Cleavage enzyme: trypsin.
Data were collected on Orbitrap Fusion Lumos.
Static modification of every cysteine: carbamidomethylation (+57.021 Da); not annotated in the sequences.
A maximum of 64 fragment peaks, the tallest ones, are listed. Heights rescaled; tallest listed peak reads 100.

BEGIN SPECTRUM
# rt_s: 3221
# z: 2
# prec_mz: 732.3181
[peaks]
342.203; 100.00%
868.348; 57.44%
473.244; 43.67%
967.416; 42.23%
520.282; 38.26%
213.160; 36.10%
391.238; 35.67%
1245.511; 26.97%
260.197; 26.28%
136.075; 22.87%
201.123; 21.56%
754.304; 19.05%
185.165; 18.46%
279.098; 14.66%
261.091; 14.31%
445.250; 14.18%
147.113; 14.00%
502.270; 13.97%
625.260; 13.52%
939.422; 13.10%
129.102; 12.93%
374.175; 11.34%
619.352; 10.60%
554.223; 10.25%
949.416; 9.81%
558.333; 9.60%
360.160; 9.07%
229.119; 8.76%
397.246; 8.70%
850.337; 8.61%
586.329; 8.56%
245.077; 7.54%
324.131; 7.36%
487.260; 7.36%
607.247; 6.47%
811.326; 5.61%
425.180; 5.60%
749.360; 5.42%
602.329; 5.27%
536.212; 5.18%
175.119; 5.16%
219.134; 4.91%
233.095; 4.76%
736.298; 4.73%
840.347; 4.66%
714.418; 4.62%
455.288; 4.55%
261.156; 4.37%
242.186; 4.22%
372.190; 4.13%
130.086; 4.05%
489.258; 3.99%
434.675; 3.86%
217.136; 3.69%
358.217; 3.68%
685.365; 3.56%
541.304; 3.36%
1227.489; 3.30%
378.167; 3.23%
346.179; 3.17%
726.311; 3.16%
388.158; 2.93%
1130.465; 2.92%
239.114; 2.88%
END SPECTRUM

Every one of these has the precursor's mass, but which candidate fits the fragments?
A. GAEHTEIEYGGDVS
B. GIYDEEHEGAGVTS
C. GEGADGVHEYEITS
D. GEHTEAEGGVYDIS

Answer: D

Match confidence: firm
Peak identities: y2 +IS at 219.134, b3 +GEH at 324.131, b4 +T at 425.180, b5 +E at 554.223, b6 +A at 625.260, b7 +E at 754.304, b8 +G at 811.326, b9 +G at 868.348, b9 2+ at 434.675, b10 +V at 967.416, b12 +YD at 1245.511, y2-H2O at 201.123, b5-H2O at 536.212, b6-H2O at 607.247, b7-H2O at 736.298, b9-H2O at 850.337, b12-H2O at 1227.489, a7 at 726.311, a9 at 840.347, a10 at 939.422, VYD internal at 378.167, immonium Y at 136.075